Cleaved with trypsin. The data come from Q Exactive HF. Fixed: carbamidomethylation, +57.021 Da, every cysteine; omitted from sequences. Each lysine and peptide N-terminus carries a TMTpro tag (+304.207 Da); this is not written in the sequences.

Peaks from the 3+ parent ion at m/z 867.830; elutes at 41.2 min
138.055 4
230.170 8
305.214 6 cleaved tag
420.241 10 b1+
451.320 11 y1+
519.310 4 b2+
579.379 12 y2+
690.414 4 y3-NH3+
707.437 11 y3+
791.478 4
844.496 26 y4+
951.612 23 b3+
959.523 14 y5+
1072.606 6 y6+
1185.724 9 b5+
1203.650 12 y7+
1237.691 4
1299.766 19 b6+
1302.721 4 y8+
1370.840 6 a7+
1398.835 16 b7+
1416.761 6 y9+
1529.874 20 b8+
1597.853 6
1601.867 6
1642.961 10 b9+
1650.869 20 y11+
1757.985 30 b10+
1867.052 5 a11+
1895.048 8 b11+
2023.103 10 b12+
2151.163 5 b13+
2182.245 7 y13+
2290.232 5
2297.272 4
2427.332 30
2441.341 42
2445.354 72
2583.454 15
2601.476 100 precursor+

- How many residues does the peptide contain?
  The peptide is 14 residues long.

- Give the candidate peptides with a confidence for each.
  DVKPHNVMIDHQQK
Confidence in the match: firm
Lower-ranked matches: -

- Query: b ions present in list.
  b1, b2, b3, b5, b6, b7, b8, b9, b10, b11, b12 and b13.